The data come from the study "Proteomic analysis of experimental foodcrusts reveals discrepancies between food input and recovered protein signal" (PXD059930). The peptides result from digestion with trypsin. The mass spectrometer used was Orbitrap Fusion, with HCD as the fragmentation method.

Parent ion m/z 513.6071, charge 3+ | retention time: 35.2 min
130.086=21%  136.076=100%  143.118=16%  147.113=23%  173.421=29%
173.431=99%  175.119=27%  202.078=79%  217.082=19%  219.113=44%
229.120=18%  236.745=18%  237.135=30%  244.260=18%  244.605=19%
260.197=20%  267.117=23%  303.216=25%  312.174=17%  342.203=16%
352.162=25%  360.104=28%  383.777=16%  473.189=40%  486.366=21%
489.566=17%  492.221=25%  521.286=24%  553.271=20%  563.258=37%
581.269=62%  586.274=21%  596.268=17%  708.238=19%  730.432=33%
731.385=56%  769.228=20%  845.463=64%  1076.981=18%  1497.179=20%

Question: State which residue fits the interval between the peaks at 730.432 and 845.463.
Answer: Gap 115.031: aspartate (D), residue mass 115.027.

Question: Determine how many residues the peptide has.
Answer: Number of residues: 14.

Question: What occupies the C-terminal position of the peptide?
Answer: It is lysine (K).

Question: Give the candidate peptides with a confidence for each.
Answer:
  VHDASALDEDLLIK 0.99

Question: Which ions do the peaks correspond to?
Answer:
y1	147.113
y2	260.197
y4	486.366
y6	730.432
y7	845.463
b2	237.135
b3	352.162
b6	581.269
y1-17	130.086
b5-18	492.221
b6-18	563.258
a6	553.271
internal DLL	342.203
internal DED	360.104
internal LDED	473.189